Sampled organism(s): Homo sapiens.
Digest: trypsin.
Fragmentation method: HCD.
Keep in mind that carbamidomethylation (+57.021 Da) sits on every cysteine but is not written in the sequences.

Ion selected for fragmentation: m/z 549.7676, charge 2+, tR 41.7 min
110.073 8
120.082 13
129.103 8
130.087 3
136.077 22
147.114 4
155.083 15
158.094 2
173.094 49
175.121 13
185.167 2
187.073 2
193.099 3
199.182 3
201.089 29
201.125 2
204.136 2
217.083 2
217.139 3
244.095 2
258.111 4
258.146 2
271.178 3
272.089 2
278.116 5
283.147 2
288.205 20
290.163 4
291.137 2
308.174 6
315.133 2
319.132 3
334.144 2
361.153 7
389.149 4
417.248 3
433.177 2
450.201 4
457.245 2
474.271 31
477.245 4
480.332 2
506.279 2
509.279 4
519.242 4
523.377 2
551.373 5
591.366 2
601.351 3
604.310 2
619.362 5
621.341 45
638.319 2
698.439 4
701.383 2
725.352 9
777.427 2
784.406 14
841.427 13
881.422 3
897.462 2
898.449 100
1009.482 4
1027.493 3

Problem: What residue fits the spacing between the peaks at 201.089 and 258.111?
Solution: The residue matching the gap of 57.022 is glycine (G), residue mass 57.021.

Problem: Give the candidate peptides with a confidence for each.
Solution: AEGGYFGQ(deam)IR (confidence 0.99)

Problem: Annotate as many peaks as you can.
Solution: 120.082 imm(F); 136.077 imm(Y); 158.094 y1-NH3; 173.094 a2; 175.121 y1; 187.073 internal-EG; 201.089 b2; 244.095 internal-EGG; 258.111 b3; 271.178 y2-NH3; 278.116 internal-GGY; 288.205 y2; 315.133 b4; 334.144 internal-FGQ(deam); 417.248 y3; 457.245 y4-NH3; 474.271 y4; 604.310 y5-NH3; 621.341 y5; 784.406 y6; 841.427 y7; 881.422 y8-NH3; 898.449 y8; 1009.482 y9-H2O; 1027.493 y9